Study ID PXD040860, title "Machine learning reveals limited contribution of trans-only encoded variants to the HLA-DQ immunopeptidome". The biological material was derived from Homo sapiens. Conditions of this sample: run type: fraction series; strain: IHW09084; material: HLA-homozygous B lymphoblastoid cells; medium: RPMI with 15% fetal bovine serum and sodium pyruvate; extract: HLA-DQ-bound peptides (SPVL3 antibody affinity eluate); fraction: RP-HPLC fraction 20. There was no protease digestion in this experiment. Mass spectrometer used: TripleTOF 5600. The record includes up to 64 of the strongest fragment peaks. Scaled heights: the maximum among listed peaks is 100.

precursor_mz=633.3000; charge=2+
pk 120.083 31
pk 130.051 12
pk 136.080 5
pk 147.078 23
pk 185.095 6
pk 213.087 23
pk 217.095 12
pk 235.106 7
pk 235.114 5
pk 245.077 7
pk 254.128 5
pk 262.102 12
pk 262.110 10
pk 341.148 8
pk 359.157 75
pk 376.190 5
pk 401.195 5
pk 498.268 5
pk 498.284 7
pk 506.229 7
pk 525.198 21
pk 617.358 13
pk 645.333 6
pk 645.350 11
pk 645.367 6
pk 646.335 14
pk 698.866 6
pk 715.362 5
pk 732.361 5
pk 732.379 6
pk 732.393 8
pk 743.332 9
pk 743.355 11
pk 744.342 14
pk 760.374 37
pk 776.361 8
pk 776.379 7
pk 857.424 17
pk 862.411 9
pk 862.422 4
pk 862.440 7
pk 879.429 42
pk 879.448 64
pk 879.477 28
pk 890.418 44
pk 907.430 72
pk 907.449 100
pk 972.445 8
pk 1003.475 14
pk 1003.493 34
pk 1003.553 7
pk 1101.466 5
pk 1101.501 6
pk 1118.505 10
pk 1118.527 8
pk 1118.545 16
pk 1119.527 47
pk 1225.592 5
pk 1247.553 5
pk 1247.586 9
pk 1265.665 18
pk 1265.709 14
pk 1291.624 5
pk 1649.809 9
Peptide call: FDLNRNFPDQ [99%]
Modifications: none | Chemical formula: C56H80N16O18 | Calculated monoisotopic mass: 1264.5836 Da | Matched intensity: 57% | Cleavages seen: 9 of 9 | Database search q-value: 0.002 | From protein: Carboxypeptidase D (CPD, O75976) | Position in protein: 631-640 | Residues whose order the peaks leave open: none
Interpreted peaks: 120.083 = imm. F | 130.051 = y1-NH3 | 147.078 = y1 | 185.095 = internal-PD-CO | 213.087 = internal-PD | 235.106 = a2 | 245.077 = y2-NH3 | 262.102 = y2 | 341.148 = y3-H2O | 359.157 = y3 | 376.190 = b3 | 498.284 = internal-LNRN | 506.229 = y4 | 646.335 = b5 | 732.379 = a6 | 743.355 = b6-NH3 | 760.374 = b6 | 776.361 = y6 | 879.448 = a7 | 890.418 = y7 | 907.449 = b7 | 1003.493 = y8 | 1101.501 = b9-H2O | 1118.527 = y9 | 1119.527 = b9